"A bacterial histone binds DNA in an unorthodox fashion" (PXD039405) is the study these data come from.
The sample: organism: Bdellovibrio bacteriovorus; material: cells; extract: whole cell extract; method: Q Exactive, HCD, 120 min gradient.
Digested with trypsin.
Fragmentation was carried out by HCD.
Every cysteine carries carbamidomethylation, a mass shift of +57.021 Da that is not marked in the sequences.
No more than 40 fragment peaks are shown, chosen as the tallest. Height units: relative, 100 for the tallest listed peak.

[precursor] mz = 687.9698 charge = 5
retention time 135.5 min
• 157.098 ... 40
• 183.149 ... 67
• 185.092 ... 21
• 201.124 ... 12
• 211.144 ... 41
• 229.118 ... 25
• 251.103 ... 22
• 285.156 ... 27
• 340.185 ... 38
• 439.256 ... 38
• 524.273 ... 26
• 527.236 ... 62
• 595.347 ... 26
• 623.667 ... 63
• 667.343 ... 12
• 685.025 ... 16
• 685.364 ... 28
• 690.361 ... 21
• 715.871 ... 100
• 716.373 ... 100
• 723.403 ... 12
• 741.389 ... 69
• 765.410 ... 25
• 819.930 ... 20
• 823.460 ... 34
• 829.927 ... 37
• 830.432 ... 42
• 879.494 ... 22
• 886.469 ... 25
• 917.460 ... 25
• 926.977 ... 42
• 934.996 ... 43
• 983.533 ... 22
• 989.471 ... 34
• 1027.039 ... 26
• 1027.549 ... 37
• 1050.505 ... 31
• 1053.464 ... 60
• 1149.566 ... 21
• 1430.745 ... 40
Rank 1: GVQPLLDGVIDYLPSPLEVPAIVGHDPERPDK
Chance of being right: 90%
Precursor error: +1.2 ppm; Matched intensity: 76%; Bond coverage: 14 of 31; Protein's organism: Bdellovibrio bacteriovorus; Measured neutral mass: 3434.813 Da; Order not shown by the fragments: G1-V2, P4-D7, G8-V9, I10-L13, P14-S15, A21-I22, G24-D26, P27-K32
Explained peaks: b2 157.10 | int PL-CO 183.15 | int PS 185.09 | int LD-CO 201.12 | int PL 211.14 | int LD 229.12 | b3 285.16 | int PLE 340.19 | int PLLD 439.26 | int PSPLE 524.27 | int PLLDGV 595.35 | y17 3+ 623.67 | y12 2+ 667.34 | y19 3+ 685.03 | y19 3+ iso1 685.36 | y13 2+ 715.87 | y13 2+ iso1 716.37 | b7 723.40 | y6 741.39 | y14 2+ 765.41 | y15 2+ 829.93 | y15 2+ iso1 830.43 | b9 879.49 | y16 2+ 886.47 | y17 2+ 935.00 | y19 2+ 1027.04 | y19 2+ iso1 1027.55 | y9 1050.51 | y10 1149.57 | y13 1430.75